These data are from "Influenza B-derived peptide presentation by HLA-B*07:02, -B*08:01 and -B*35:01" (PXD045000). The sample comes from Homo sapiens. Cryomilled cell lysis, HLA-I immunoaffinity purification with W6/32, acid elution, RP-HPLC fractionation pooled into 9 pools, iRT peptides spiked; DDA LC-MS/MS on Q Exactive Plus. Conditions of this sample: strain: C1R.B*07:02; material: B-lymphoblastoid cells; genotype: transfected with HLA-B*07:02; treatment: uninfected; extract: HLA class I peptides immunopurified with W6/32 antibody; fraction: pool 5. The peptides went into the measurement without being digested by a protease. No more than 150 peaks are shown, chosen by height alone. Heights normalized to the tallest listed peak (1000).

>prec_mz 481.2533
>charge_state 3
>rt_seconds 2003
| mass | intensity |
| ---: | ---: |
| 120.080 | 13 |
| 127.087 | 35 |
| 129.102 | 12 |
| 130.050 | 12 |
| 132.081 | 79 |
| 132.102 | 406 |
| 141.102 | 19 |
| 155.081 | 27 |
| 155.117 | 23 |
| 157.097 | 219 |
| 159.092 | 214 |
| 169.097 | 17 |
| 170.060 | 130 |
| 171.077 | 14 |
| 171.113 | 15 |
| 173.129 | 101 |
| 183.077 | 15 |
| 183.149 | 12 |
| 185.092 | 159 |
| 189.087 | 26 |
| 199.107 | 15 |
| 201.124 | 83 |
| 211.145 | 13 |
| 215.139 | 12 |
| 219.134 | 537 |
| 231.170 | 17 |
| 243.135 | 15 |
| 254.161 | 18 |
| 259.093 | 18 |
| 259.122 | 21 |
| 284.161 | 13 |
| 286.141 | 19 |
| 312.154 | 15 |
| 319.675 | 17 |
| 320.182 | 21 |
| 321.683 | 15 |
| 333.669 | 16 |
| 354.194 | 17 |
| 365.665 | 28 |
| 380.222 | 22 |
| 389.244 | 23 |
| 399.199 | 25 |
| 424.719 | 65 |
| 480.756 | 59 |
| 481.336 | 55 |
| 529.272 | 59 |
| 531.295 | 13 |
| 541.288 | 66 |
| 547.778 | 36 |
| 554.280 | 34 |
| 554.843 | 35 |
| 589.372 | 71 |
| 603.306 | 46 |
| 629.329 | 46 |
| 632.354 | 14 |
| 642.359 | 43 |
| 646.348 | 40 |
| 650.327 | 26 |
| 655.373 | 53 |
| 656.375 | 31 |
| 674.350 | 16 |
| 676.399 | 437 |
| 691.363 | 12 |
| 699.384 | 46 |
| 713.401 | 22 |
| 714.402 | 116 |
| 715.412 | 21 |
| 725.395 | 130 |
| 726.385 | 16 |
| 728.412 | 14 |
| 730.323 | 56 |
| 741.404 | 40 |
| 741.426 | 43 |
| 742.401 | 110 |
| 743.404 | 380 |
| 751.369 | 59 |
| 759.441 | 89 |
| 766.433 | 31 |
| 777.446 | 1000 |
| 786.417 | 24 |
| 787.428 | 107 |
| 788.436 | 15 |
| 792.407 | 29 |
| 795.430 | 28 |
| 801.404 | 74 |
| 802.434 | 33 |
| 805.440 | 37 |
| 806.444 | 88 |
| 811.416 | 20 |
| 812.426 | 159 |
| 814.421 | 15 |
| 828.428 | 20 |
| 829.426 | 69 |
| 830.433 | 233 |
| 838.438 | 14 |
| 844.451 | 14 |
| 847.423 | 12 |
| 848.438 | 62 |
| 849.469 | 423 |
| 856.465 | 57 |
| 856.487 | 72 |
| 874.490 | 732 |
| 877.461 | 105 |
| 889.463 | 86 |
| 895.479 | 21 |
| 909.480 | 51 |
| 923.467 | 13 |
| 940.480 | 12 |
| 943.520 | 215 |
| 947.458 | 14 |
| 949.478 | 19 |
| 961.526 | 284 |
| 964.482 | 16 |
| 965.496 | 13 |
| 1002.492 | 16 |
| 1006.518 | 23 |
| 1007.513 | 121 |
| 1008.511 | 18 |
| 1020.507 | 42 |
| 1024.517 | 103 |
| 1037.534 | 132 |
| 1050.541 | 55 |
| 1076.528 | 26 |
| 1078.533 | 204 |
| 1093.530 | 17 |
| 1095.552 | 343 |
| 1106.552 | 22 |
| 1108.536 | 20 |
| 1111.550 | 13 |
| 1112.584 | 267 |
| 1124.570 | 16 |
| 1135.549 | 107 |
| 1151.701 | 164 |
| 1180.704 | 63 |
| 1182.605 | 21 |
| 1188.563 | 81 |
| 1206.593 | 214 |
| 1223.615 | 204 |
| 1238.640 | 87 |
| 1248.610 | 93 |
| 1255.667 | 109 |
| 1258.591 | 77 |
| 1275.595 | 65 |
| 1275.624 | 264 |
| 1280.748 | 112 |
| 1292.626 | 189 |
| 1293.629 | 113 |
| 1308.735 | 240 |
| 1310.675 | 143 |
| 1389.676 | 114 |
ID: WPRTPKEEAQSL (very high)
Modified residues: none; Mass error: +1.3 ppm; Backbone bonds with an ion: 9 of 11; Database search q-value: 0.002; Protein match: Proliferation marker protein Ki-67 (MKI67, P46013); Species: Homo sapiens; Observed mass: 1440.738 Da
Fragment annotation:
132.102  y1
159.092  imm(W)
201.124  y2-H2O
219.134  y2
319.675  b5++
541.288  b4
603.306  b10-H2O++
766.433  b6
877.461  b7-H2O
895.479  b7
1006.518  b8-H2O
1024.517  b8
1078.533  b9-NH3
1095.552  b9
1206.593  b10-NH3
1223.615  b10
1238.640  y11-NH3
1255.667  y11
1292.626  b11-H2O
1293.629  b11-H2O iso1